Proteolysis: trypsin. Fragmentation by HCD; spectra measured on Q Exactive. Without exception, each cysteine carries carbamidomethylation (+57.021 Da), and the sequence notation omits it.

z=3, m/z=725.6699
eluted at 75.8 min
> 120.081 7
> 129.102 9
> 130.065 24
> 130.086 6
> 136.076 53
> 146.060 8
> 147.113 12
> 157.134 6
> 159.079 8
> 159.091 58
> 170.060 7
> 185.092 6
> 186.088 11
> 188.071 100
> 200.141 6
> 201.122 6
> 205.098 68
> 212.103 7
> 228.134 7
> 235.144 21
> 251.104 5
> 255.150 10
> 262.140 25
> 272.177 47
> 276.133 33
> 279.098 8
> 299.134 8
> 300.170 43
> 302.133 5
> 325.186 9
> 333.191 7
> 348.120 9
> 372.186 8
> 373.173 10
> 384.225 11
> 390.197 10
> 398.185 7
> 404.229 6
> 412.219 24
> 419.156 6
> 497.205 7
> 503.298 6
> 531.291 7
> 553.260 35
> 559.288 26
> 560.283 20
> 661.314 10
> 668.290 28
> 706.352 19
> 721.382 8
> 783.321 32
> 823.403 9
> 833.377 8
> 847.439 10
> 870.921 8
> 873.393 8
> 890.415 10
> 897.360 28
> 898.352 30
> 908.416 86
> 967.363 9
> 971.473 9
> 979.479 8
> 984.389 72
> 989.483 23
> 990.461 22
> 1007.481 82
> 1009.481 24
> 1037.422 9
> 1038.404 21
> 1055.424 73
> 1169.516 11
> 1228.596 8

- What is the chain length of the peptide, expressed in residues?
  Length: 19 residues.

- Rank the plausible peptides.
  {"SPNIFFSDVLASNDDYQDK": "almost certain, 99%"}

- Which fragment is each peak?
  [(908.416, "b8+"), (1007.481, "b9+"), (1055.424, "y9+"), (984.389, "y8+"), (136.076, "imm Y"), (553.260, "y4+"), (783.321, "y6+"), (897.360, "y7+"), (668.290, "y5+"), (559.288, "b5+"), (262.140, "y2+"), (412.219, "b4+"), (989.483, "b9-H2O+"), (990.461, "b9-NH3+"), (1038.404, "y9-NH3+"), (706.352, "b6+"), (147.113, "y1+"), (384.225, "a4+"), (890.415, "b8-H2O+"), (373.173, "y3-NH3+"), (390.197, "y3+"), (325.186, "int PNI"), (129.102, "y1-H2O+"), (967.363, "y8-NH3+"), (1037.422, "y9-H2O+"), (279.098, "int DY"), (372.186, "y3-H2O+"), (873.393, "y15-H2O++"), (299.134, "b3+"), (228.134, "int NI"), (531.291, "a5+"), (497.205, "int FFSD"), (120.081, "imm F"), (212.103, "int PN"), (130.086, "y1-NH3+"), (200.141, "int NI-CO"), (185.092, "b2+"), (302.133, "int SDV"), (251.104, "int DY-CO")]

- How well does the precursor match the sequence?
  The theoretical m/z is 725.6674, which gives an error of +3.4 ppm.

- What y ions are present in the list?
  y1, y2, y3, y4, y5, y6, y7, y8 and y9.

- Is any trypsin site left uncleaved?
  Zero.

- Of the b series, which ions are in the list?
  b2, b3, b4, b5, b6, b8 and b9.